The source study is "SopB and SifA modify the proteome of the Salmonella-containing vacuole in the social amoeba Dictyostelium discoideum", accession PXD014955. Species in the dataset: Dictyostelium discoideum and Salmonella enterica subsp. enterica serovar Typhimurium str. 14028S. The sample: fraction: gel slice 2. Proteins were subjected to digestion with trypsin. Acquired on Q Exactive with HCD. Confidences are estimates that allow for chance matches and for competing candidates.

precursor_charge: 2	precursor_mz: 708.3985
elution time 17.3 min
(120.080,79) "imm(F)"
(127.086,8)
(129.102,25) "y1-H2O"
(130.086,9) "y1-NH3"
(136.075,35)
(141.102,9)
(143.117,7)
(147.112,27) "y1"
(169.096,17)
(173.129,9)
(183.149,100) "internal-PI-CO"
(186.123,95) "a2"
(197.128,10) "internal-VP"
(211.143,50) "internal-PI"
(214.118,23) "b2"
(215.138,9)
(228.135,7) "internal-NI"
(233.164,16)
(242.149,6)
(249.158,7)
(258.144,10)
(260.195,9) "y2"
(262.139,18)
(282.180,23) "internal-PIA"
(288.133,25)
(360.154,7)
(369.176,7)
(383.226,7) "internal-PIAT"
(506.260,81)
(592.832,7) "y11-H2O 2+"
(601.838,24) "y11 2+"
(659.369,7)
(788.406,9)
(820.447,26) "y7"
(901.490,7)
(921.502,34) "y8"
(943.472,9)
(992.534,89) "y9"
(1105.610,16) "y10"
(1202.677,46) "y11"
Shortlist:
* NVPIATGFNIEIK: very strong
Molecular formula: C65H106N16O19; Mass error: +0.3 ppm; Share of listed intensity explained: 70%; Species: Dictyostelium discoideum; Residues the ladder does not order: N1-V2, G7-E11